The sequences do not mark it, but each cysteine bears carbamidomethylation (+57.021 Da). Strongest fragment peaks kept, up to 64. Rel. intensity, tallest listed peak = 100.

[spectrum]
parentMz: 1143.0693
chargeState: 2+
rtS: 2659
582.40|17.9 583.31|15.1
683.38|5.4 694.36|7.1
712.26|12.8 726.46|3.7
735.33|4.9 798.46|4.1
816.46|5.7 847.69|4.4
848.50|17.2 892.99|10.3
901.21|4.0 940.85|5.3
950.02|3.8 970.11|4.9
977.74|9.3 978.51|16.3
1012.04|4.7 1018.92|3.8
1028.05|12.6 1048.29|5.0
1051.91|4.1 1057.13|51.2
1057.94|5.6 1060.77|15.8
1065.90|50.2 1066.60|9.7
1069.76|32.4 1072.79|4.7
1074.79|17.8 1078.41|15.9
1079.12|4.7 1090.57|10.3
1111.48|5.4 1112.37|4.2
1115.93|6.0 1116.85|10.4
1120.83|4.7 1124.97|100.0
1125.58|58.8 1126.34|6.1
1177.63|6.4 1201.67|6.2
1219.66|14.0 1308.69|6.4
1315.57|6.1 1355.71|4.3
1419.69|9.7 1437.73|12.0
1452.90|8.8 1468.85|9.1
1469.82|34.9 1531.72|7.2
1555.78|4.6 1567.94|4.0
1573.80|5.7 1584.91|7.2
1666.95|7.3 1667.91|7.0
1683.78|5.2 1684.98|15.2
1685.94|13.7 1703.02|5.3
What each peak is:
712.26: y6
848.50: y7
1090.57: y9
1219.66: y10
1355.71: y11
1469.82: y12
1584.91: y13
892.99: y15++
950.02: y16++
978.51: y17++
1028.05: y18++
816.46: b8
1066.60: b10
1308.69: b12
1437.73: b13
1573.80: b14
1703.02: b15
1065.90: b19++
694.36: y6-H2O
1201.67: y10-H2O
726.46: y12-H2O++
1069.76: y19-H2O++
582.40: b6-H2O
683.38: b7-H2O
798.46: b8-H2O
1177.63: b11-H2O
1419.69: b13-H2O
1555.78: b14-H2O
1684.98: b15-H2O
1057.13: b19-H2O++
583.31: y5 or b6-NH3
First choice: ETVGNVTDNK[Label:13C(6)15N(2)]ELEK[Label:13C(6)15N(2)]EGQQDK[Label:13C(6)15N(2)]
How sure: 99%
Close rivals: n/a
Modified residues: a heavy SILAC label on K10, a heavy SILAC label on K14 and a heavy SILAC label on K20; Formula: C74[13C]18H153N21[15N]6O39; Precursor mass error: -0.2 ppm; Explained intensity: 52%; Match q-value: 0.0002; From protein: UPF0337 protein SAV1625 (SAV1625, Q99TM4); Protein positions: 16-35; Taxon: Staphylococcus aureus

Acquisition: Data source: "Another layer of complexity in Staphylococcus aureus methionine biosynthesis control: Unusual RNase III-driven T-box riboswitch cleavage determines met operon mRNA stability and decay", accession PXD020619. Source species: Staphylococcus aureus subsp. aureus str. Newman. The protein sample was treated with trypsin for digestion. Note that fragmentation was by CID. Expect fragment mass errors of up to 0.5 m/z.